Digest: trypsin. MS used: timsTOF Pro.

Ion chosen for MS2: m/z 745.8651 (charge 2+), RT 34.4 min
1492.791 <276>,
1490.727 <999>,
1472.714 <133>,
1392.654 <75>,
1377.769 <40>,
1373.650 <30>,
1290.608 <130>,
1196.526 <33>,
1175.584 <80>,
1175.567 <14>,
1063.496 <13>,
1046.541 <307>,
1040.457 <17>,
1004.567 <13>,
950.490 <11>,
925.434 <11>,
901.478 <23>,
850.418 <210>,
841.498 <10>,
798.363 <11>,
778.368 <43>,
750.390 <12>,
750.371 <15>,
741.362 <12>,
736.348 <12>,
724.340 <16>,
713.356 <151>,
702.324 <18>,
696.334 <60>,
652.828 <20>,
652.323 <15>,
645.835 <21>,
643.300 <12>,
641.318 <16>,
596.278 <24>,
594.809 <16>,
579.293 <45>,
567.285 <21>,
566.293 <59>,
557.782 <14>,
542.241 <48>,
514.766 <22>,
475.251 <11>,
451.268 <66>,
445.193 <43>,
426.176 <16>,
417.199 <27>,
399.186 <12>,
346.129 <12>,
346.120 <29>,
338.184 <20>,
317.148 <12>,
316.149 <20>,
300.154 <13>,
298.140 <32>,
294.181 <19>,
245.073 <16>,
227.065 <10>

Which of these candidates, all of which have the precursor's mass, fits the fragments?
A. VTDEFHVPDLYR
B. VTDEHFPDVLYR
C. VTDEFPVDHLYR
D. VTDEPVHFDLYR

Answer: D

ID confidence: almost certain, 99%
Assignments:
  1490.727 parent
  1046.541 y8
  850.418 y6
  713.356 y5
  1290.608 y10
  1175.584 y9
  451.268 y3
  696.334 y11(2+)
  566.293 y4
  542.241 b5
  579.293 y9-18(2+)
  445.193 b4
  778.368 b7
  298.140 b3-18
  1373.650 y11-18
  417.199 y6-17(2+)
  596.278 internal PVHFD
  514.766 y8-18(2+)
  316.149 b3
  338.184 y2
  1040.457 b9
  641.318 b6
  475.251 y7(2+)
  925.434 b8